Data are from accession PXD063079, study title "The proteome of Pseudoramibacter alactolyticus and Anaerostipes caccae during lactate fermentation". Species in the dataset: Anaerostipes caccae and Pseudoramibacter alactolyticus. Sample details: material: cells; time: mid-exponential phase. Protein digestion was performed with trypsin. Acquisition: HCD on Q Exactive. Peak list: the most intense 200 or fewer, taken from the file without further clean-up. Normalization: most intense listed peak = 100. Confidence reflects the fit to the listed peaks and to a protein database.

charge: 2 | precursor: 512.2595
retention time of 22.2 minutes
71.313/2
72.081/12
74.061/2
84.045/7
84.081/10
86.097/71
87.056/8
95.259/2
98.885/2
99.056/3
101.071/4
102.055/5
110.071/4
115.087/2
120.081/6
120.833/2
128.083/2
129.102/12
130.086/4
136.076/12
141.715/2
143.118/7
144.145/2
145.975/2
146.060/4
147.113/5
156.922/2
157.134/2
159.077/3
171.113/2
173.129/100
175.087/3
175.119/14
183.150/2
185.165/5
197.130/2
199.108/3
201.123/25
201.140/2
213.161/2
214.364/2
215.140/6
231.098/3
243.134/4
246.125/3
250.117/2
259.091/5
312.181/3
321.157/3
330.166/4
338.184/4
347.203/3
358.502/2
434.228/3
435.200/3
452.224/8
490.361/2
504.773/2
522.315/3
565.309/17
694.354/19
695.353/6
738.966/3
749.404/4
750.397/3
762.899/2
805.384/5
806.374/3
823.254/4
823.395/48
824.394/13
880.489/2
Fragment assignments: y1 at 175.119; y2 at 338.184; y3 at 452.224; y4 at 565.309; y5 at 694.354; y6 at 823.395; b2 at 201.123; b3 at 330.166; y2-NH3 at 321.157; y3-NH3 at 435.200; y6-H2O at 805.384; y6-NH3 at 806.374; a2 at 173.129; int. LE-CO at 215.140; int. EE-CO at 231.098; int. LE at 243.134; int. EE at 259.091; E-H2O immonium at 84.045; L/I immonium at 86.097; N immonium at 87.056; E immonium at 102.055; Y immonium at 136.076; y5 M+1 at 695.353; y6 M+1 at 824.394
Proposed peptides:
- SLEELNYR: 99%
Elemental formula: C44H70N12O16
Theoretical neutral mass: 1022.5033 Da
Precursor mass error: +1.1 ppm
Share of listed intensity explained: 71%
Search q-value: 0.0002
Protein: Cytidylate kinase (ANACAC_00425, B0MA51)
Residues: 53-60
Measured neutral mass: 1022.504 Da
Residues whose order the peaks leave open: S1-L2